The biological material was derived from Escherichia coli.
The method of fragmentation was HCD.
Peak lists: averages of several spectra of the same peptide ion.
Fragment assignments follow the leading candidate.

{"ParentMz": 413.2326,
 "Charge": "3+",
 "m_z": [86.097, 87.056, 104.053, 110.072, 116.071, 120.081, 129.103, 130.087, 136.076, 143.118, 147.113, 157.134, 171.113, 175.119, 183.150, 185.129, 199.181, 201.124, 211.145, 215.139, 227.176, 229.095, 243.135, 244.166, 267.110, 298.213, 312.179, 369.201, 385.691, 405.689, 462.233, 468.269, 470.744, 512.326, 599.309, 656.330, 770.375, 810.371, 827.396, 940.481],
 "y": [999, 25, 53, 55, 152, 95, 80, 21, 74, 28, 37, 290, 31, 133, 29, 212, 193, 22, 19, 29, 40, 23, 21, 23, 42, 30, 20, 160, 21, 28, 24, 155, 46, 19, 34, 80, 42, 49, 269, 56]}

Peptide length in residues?
The peptide is 12 residues long.

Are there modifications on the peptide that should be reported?
No reportable modification.

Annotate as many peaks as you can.
imm. L/I = 86.097; imm. N = 87.056; imm. M = 104.053; imm. H = 110.072; int IG-CO = 143.118; a2 = 157.134; int IG = 171.113; y1 = 175.119; b2 = 185.129; int II-CO = 199.181; int II = 227.176; int GNG = 229.095; b3 = 298.213; y2 = 312.179; y3 = 369.201; y7(2+) = 385.691; y8-NH3(2+) = 405.689; y9-NH3(2+) = 462.233; y4 = 468.269; y9(2+) = 470.744; y5 = 599.309; y6 = 656.330; y7 = 770.375; y8-NH3 = 810.371; y8 = 827.396; y9 = 940.481

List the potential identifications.
LAIIGNGMVGHR 0.99